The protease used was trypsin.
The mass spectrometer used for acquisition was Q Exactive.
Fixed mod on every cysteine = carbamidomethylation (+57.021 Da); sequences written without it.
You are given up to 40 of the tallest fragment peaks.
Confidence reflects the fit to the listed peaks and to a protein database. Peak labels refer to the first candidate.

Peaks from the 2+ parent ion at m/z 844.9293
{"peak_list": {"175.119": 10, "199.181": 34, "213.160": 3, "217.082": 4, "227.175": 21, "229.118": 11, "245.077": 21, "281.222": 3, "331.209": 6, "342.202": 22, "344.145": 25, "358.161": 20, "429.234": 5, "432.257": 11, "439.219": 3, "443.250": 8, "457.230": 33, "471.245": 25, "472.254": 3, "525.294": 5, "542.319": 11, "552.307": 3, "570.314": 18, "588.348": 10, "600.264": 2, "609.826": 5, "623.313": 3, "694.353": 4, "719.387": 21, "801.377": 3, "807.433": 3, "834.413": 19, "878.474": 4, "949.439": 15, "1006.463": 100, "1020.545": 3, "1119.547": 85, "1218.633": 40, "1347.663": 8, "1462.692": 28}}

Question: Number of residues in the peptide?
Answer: Length: 16 residues.

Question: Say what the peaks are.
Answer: 175.119 y1, 199.181 a2, 213.160 internal-VL, 217.082 internal-DE-CO, 227.175 b2, 229.118 internal-LD, 245.077 internal-DE, 331.209 y3, 342.202 b3, 344.145 internal-DEV, 358.161 internal-LDE, 432.257 y4, 443.250 a4, 457.230 internal-LDEV, 471.245 b4, 472.254 b4 13C, 542.319 a5, 552.307 b5-H2O, 570.314 b5, 588.348 y6, 719.387 y7, 834.413 y8, 949.439 y9, 1006.463 y10, 1119.547 y11, 1347.663 y13, 1462.692 y14

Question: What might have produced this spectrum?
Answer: ILDEVLGDDMGVTGVR
Estimated confidence: almost certain
Not ruled out: nothing close

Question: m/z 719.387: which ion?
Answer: m/z 719.387 = y7; the last 7 residues (MGVTGVR), charge 1+.

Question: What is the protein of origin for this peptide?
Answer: Thioredoxin reductase (trxB, A0A6L9JKW9), residues 207 to 222.

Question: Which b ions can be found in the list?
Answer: b2, b3, b4 and b5.